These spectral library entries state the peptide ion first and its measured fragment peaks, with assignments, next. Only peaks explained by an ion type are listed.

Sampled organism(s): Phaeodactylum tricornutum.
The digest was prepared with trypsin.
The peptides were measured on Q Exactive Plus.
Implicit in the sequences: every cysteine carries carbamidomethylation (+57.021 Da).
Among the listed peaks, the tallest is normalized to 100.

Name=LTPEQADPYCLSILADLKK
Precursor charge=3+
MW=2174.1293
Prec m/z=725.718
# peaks
187.1433=53 [a2]
197.1275=19 [b2-H2O]
215.1383=50 [b2]
275.2071=20 [y2]
300.1542=22 [int LAD]
315.1295=14 [int QAD]
355.1594=32 [int PEQ]
388.2918=24 [y3]
421.1527=14 [int PYC]
426.1970=14 [int PEQA]
503.3142=20 [y4]
541.2230=100 [int PEQAD]
574.3550=41 [y5]
638.2754=22 [int PEQADP]
687.4393=75 [y6]
710.8934=36 [y12++]
800.5228=30 [y7]
859.4431=14 [y15-NH3++]
887.5531=80 [y8]
1000.6356=40 [y9]
1160.6770=33 [y10]
1420.7860=38 [y12]
//
Posterior probability: 0.99

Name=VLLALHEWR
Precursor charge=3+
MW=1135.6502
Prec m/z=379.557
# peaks
84.0443=1 [Imm-E-H2O]
86.0963=100 [Imm-L/I]
110.0708=12 [Imm-H]
112.0864=1 [Imm-R-NH3]
157.1321=11 [int LA-CO]
158.0911=2 [y1-NH3]
159.0905=2 [Imm-W]
175.1178=10 [y1]
185.1269=9 [int LA]
185.1633=15 [a2]
199.1788=9 [int LL-CO]
213.1579=3 [b2]
223.1532=2 [int LH-CO]
227.1743=6 [int LL]
251.1480=3 [int LH]
267.1068=2 [int HE]
298.2110=3 [int LLA]
314.1509=19 [y4++]
322.1848=2 [int ALH]
361.1951=9 [y2]
370.6905=5 [y5++]
406.2100=5 [y6++]
462.7513=4 [y7++]
490.2386=8 [y3]
627.2941=13 [y4]
740.3765=6 [y5]
811.4169=7 [y6]
//
Posterior probability: 0.99

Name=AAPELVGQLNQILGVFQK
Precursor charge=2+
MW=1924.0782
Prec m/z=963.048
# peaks
147.1123=18 [y1]
240.1327=8 [b3]
257.1605=16 [y2-H2O]
258.1436=27 [y2-NH3]
275.1698=9 [y2]
340.1847=100 [int PEL]
356.1918=20 [int QLN]
369.1747=19 [b4]
422.2378=72 [y3]
439.2530=43 [int PELV]
454.2667=15 [a5]
482.2594=24 [b5]
578.3270=55 [y5]
581.3308=8 [b6]
624.3340=8 [int PELVGQ]
691.4158=47 [y6]
804.4910=18 [y7]
1046.5967=29 [y9]
1159.6764=18 [y10]
1287.7408=8 [y11]
1327.7238=9 [y12-NH3]
1344.7594=73 [y12]
1443.8254=33 [y13]
1556.8990=7 [y14]
//
Posterior probability: 0.99

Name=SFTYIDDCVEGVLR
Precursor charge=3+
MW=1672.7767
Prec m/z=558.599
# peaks
120.0806=56 [Imm-F]
133.0428=19 [Imm-C(cam)]
136.0751=38 [Imm-Y]
158.0918=6 [y1-NH3]
175.1183=65 [y1]
187.0703=10 [int EG]
201.1232=15 [int ID-CO]
207.1121=79 [a2]
229.1163=15 [int ID]
231.0604=6 [int DD]
235.1067=21 [b2]
237.1223=29 [int TY-CO]
265.1176=18 [int TY]
271.1748=16 [y2-NH3]
286.1399=9 [int VEG]
288.2021=22 [y2]
318.1438=18 [b3-H2O]
336.1553=14 [b3]
391.0902=7 [int DDC]
444.2917=74 [y4]
481.2003=16 [b4-H2O]
555.3230=17 [y5-H2O]
573.3339=100 [y5]
594.2906=7 [b5-H2O]
672.4045=25 [y6]
832.4296=8 [y7]
947.4636=6 [y8]
1062.4957=16 [y9]
//
Posterior probability: 0.99

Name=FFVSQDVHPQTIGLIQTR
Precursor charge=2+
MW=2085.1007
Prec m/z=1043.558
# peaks
175.1185=9 [y1]
187.1083=2 [int VS]
216.0972=2 [int SQ]
226.1180=3 [int PQ]
235.1176=2 [int HP]
237.1337=5 [int VH]
244.0922=3 [int QD]
267.1482=11 [a2]
276.1668=3 [y2]
295.1429=19 [b2]
331.1237=7 [int SQD]
394.2104=6 [b3]
404.2242=5 [y3]
430.1913=8 [int VSQD]
481.2435=3 [b4]
517.3080=4 [y4]
563.8324=3 [y10++]
623.3564=6 [y11-H2O++]
632.3621=5 [y11++]
687.4130=13 [y6]
706.3128=3 [b6-H2O]
724.3279=10 [b6]
795.4065=3 [a7]
800.4968=5 [y7]
805.3799=2 [b7-H2O]
823.3918=4 [b7]
846.9533=8 [y15++]
896.4885=5 [y16++]
896.9791=4 [b16-H2O++]
901.5466=7 [y8]
932.4592=10 [a8]
942.4467=3 [b8-H2O]
960.4530=20 [b8]
1029.6106=5 [y9]
1034.5566=4 [parent-H2O++]
1035.0511=6 [parent-NH3++]
1126.6558=100 [y10]
1263.7161=27 [y11]
1362.7898=8 [y12]
1477.8064=7 [y13]
1605.8484=2 [y14]
1692.9034=5 [y15]
//
Posterior probability: 0.99

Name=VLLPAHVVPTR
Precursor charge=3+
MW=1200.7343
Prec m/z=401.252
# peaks
86.0969=100 [Imm-L/I]
110.0714=26 [Imm-H]
141.1018=5 [int PA-CO]
169.0966=5 [int PA]
175.1185=19 [y1]
183.1489=4 [int LP-CO]
185.1644=40 [a2]
197.1285=3 [int VP]
209.1030=6 [int AH]
209.1392=5 [int HV-CO]
211.1439=4 [int LP]
213.1591=18 [b2]
237.1342=6 [int HV]
306.1556=9 [int PAH]
308.1705=3 [int AHV]
354.7101=36 [y6++]
356.1918=4 [y3-NH3]
373.2184=14 [y3]
390.2292=8 [y7++]
405.2231=5 [int PAHV]
438.7551=26 [y8++]
472.2865=24 [y4]
495.2969=8 [y9++]
504.2909=3 [int PAHVV]
571.3546=28 [y5]
708.4128=11 [y6]
779.4497=12 [y7]
876.5037=9 [y8]
//
Posterior probability: 0.99